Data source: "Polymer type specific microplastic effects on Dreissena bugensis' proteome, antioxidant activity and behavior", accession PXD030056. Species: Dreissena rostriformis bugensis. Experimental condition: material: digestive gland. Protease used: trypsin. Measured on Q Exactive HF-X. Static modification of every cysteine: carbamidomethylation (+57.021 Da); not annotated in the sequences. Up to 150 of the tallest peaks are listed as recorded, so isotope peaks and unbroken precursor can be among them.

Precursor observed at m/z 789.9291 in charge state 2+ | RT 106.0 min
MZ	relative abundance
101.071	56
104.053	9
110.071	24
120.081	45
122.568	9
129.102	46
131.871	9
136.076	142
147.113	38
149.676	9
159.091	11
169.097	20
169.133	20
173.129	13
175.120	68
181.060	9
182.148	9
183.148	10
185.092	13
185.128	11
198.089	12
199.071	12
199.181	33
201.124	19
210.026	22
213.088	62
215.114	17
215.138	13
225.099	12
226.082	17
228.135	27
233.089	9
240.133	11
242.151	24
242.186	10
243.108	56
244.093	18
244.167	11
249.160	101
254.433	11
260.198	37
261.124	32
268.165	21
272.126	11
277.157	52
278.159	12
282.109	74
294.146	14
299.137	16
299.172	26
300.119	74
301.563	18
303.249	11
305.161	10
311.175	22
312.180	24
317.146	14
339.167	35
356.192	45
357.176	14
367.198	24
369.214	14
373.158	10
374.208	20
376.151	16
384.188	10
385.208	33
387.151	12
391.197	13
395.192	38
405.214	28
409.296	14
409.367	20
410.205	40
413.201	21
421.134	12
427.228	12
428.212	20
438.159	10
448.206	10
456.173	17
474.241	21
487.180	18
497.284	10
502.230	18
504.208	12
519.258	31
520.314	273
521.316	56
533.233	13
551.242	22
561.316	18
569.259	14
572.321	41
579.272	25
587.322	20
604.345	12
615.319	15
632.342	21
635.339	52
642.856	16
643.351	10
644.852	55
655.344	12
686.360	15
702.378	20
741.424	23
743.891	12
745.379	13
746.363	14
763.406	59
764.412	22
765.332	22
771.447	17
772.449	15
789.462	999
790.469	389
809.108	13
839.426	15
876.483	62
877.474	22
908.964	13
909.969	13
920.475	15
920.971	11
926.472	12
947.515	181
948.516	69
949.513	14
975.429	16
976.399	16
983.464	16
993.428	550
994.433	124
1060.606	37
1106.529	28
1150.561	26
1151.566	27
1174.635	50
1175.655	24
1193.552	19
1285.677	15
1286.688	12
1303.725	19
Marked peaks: 147.113 y1, 260.198 y2, 520.314 y4, 635.339 y5, 763.406 y6, 876.483 y7, 947.515 y8, 1060.606 y9, 1174.635 y10, 277.157 b2, 405.214 b3, 519.258 b4, 632.342 b5, 129.102 y1-18, 242.186 y2-18, 745.379 y6-18, 746.363 y6-17, 1285.677 y11-17, 642.856 y11-18^2, 502.230 b4-17, 615.319 b5-17, 686.360 b6-17, 249.160 a2, 604.345 a5, 299.172 internal NIA, 356.192 internal LQN, 357.176 internal IQD, 374.208 internal PYL, 376.151 internal DPY, 427.228 internal QNIA, 428.212 internal AIQD, 504.208 internal QDPY, 101.071 imm Q, 136.076 imm Y, 278.159 b2 M+1, 521.316 y4 M+1, 764.412 y6 M+1, 948.516 y8 M+1, 949.513 y8 M+2, 1286.688 y11-17 M+1
Proposed peptide: YLQNIAIQDPYLK (firm, 99%)
Share of listed intensity explained: 30% | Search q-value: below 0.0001 | Precursor neutral mass: 1577.844 Da | Residues the ladder does not order: Y1-L2, P10-Y11